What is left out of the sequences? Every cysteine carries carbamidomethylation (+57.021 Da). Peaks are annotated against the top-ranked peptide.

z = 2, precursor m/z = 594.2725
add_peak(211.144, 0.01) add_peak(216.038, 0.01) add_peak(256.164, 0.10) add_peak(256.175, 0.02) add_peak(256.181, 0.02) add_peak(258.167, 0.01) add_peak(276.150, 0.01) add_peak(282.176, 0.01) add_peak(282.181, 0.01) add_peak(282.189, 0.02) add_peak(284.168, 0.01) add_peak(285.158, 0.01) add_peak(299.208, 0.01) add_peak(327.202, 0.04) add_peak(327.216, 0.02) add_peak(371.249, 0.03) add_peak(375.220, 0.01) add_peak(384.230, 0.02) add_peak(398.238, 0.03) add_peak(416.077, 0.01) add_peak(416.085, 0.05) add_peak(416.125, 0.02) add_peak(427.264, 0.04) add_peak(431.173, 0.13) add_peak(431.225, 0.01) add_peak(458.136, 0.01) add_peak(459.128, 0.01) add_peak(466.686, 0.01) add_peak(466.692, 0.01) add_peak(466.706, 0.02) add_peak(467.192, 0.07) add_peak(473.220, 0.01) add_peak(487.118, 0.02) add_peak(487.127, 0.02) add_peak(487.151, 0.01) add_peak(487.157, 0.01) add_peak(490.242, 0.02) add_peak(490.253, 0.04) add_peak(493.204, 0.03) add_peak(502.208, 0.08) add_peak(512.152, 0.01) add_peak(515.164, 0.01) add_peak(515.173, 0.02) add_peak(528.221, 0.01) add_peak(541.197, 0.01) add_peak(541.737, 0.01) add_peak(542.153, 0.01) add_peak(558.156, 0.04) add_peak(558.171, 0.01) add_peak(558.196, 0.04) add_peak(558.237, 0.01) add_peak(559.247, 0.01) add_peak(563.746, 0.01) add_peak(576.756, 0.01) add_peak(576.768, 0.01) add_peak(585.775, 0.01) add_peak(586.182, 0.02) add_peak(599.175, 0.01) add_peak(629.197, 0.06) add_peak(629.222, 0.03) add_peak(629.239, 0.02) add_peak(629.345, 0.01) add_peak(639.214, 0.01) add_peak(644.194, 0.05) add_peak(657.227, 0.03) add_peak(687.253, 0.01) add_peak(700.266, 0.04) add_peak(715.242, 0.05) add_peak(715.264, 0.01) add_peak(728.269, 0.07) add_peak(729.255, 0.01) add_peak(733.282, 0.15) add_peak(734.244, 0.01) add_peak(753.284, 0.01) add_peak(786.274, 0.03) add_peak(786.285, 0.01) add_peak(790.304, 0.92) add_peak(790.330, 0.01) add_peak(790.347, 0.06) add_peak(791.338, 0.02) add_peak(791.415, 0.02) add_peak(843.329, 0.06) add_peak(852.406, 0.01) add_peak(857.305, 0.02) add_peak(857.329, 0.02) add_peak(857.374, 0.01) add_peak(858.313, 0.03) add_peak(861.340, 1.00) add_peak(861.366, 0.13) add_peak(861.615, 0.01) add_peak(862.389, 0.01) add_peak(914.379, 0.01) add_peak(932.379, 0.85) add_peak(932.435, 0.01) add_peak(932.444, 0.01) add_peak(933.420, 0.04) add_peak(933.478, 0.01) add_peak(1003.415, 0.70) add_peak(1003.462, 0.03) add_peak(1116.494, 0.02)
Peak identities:
276.150	y_2
375.220	y_3
490.253	y_4
733.282	y_5
790.304	y_6
861.340	y_7
431.173	y_7^2
932.379	y_8
466.692	y_8^2
1003.415	y_9
502.208	y_9^2
1116.494	y_10
256.164	b_3
327.202	b_4
398.238	b_5
473.220	y_4-NH3
715.264	y_5-H2O
843.329	y_7-H2O
914.379	y_8-H2O
493.204	y_9-H2O^2
299.208	a_4
416.085	int. GY[+79.9663]D
458.136	int. Y[+79.9663]DV
Leading candidate: ALAAAGY[+79.9663]DVEK
Chance of being right: 99%
Modifications: phosphorylation on Y7; Chemical formula: C49H79N12O20P; Error: +2.8 ppm; Explained intensity: 72%; Backbone bonds with an ion: 9 of 10; Precursor neutral mass: 1186.530 Da

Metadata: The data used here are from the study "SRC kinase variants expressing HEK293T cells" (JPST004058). Sample source (organism): Homo sapiens. The digest was prepared with trypsin.